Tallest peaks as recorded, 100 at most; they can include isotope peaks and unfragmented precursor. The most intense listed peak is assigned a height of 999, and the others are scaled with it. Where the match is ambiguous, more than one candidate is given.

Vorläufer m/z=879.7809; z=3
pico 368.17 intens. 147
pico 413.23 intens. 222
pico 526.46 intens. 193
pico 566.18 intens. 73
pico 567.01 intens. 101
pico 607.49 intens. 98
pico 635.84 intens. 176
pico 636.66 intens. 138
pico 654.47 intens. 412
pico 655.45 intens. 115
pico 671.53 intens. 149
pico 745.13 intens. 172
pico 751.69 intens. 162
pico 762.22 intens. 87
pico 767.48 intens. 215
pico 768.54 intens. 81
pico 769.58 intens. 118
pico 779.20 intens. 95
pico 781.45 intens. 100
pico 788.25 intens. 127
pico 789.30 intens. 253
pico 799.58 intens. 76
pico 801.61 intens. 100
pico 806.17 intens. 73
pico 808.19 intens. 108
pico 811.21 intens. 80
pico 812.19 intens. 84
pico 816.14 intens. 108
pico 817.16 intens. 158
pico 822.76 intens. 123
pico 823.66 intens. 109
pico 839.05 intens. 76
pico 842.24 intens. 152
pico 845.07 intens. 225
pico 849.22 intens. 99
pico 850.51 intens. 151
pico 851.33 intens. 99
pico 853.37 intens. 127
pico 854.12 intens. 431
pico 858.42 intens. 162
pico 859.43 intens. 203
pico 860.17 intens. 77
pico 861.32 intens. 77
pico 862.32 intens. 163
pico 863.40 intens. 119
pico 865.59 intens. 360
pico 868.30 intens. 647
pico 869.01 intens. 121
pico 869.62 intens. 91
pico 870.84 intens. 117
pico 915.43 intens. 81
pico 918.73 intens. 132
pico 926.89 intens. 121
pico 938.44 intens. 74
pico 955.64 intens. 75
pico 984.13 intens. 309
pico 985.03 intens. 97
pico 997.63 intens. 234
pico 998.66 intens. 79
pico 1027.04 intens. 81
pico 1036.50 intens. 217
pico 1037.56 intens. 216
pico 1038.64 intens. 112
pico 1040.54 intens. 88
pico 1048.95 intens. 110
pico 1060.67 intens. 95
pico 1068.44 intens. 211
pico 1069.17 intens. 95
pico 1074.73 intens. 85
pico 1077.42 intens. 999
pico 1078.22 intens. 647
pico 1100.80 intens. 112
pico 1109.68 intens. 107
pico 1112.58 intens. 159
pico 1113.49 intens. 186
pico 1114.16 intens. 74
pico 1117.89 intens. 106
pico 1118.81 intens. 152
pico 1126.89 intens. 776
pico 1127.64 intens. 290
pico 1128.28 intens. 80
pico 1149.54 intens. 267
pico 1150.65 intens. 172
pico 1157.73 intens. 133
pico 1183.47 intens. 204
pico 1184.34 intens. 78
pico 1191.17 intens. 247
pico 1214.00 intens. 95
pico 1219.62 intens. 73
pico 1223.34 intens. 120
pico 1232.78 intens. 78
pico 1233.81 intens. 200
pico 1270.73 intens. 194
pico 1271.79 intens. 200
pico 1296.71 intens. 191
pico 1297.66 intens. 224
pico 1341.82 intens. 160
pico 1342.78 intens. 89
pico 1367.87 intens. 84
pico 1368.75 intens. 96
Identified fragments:
y3: 413.23
y4: 526.46
y5: 654.47
y6: 767.48
y7: 868.30
y8: 997.63
y9: 1112.58
y11: 1270.73
y12: 1341.82
y13 2+: 745.13
y14 2+: 801.61
y16 2+: 915.43
y17 2+: 984.13
y19 2+: 1077.42
y20 2+: 1126.89
y21 2+: 1183.47
y22 2+: 1233.81
b10: 1036.50
b11: 1149.54
b12: 1296.71
b4-H2O: 368.17
y12 2+ or b7: 671.53
y5 13C: 655.45
y6 13C: 768.54
y8 13C: 998.66
b11 13C: 1150.65
y12 13C: 1342.78
Top hit: (+57.02)-GGTIVGEHEVLFAGTDETIQITHR, probability 65%

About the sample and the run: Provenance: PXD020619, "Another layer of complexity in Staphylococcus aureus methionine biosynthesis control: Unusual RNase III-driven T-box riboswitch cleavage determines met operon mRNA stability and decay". Sampled organism(s): Staphylococcus aureus subsp. aureus str. Newman. Conditions of this sample: strain: Newman; material: cells; medium: chemically defined medium without methionine; treatment: methionine addition after methionine deprivation; dose: 10 mM methionine; time: 240 min after methionine addition; method: Orbitrap Elite, label-free. Peptides were generated by digestion with trypsin. The fragmentation method was CID. Fragment m/z values are accurate only to about 0.5.